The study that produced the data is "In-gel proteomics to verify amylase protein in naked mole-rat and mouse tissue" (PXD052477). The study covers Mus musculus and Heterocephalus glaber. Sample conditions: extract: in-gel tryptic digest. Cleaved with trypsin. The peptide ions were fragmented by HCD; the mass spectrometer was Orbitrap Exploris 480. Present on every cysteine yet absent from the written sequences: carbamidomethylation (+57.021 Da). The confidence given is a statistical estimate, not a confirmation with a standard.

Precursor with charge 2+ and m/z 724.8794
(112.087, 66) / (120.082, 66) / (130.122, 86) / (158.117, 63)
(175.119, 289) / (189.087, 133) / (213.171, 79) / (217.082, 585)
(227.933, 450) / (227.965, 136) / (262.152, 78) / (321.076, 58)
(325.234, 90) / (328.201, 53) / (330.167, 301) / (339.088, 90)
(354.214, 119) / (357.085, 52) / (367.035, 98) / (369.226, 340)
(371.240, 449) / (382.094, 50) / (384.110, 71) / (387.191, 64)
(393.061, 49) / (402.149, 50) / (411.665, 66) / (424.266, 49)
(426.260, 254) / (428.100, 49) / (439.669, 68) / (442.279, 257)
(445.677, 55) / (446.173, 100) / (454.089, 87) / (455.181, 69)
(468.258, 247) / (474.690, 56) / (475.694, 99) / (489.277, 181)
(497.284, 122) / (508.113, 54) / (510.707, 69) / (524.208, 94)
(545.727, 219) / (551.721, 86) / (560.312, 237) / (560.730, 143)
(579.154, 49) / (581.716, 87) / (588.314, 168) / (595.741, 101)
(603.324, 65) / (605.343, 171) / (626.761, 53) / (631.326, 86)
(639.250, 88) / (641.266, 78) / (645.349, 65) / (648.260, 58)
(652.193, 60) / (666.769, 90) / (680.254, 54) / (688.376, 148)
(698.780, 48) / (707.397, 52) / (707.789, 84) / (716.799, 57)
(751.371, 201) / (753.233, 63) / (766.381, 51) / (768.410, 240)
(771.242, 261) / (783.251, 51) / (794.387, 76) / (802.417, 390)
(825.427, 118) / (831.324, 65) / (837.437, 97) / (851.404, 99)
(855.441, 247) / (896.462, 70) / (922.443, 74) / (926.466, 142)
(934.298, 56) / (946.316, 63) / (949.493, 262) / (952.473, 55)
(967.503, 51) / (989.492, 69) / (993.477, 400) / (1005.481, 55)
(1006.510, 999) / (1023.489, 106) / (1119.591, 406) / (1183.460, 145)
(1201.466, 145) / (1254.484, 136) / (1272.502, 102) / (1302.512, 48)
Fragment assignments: imm(R-NH3) = 112.087 | imm(F) = 120.082 | y1+ = 175.119 | a2+ = 189.087 | b2+ = 217.082 | y2+ = 262.152 | b3+ = 330.167 | y5+ = 489.277 | y6+ = 560.312 | y7+ = 688.376 | y8+ = 802.417 | y9+ = 949.493 | y10-NH3+ = 989.492 | y10+ = 1006.510 | y11+ = 1119.591
Peptide: SEILGFNQAGAVSR - high
PTMs: none
Monoisotopic mass: 1447.7419 Da
Error: +1.6 ppm
Share of listed intensity explained: 31%
Cleavages seen: 10 of 13
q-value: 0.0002
Order taken from the database: S1-E2, G10-V12